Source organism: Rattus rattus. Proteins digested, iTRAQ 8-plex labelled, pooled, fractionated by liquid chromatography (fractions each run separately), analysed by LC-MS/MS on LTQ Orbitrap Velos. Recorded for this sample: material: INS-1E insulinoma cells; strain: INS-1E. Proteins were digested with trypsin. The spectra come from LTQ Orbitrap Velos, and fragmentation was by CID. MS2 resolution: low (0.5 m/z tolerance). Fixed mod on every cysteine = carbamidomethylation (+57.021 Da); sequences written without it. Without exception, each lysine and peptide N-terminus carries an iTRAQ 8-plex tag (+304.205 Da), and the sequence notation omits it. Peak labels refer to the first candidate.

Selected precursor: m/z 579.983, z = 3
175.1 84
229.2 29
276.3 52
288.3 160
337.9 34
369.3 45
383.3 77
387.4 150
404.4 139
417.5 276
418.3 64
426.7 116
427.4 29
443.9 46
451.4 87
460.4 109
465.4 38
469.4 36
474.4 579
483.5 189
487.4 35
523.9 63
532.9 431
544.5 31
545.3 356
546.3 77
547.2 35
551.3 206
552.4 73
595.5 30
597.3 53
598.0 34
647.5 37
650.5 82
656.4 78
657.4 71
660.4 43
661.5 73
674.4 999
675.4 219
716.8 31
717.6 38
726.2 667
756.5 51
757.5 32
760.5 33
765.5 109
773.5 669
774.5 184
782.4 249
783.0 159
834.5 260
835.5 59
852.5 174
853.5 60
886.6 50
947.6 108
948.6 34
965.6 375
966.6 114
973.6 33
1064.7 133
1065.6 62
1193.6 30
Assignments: 175.1 [y_1 +R], 288.3 [y_2 +I], 417.5 [y_3 +E], 545.3 [y_4 +Q], 674.4 [y_5 +E], 337.9 [y_5++], 773.5 [y_6 +V], 387.4 [y_6++], 886.6 [y_7 +L], 443.9 [y_7++], 973.6 [y_8 +S], 487.4 [y_8++], 404.4 [b_1 +V], 551.3 [b_2 +M(ox)], 650.5 [b_3 +V], 765.5 [b_4 +D], 852.5 [b_5 +S], 965.6 [b_6 +L], 483.5 [b_6++], 1064.7 [b_7 +V], 532.9 [b_7++], 1193.6 [b_8 +E], 597.3 [b_8++], 661.5 [b_9++ +Q], 726.2 [b_10++ +E], 782.4 [b_11++ +I], 656.4 [y_5-H2O], 756.5 [y_6-NH3], 834.5 [b_5-H2O], 947.6 [b_6-H2O], 474.4 [b_6-H2O++], 523.9 [b_7-H2O++], 418.3 [y_3 M+1], 546.3 [y_4 M+1], 552.4 [b_2 M+1], 675.4 [y_5 M+1], 757.5 [y_6-NH3 M+1], 774.5 [y_6 M+1], 835.5 [b_5-H2O M+1], 853.5 [b_5 M+1], 948.6 [b_6-H2O M+1], 966.6 [b_6 M+1], 1065.6 [b_7 M+1]
Candidate peptides:
* VM(ox)VDSLVEQEIR (confidence 99%)
Chemical formula: C67[13C]7H128N19[15N]O25S
Explained intensity: 87%
Bond coverage: 11 of 11
From protein: Nuclear pore complex protein Nup107 (Nup107, P52590)
Location: 456-467
Measured neutral mass: 1736.927 Da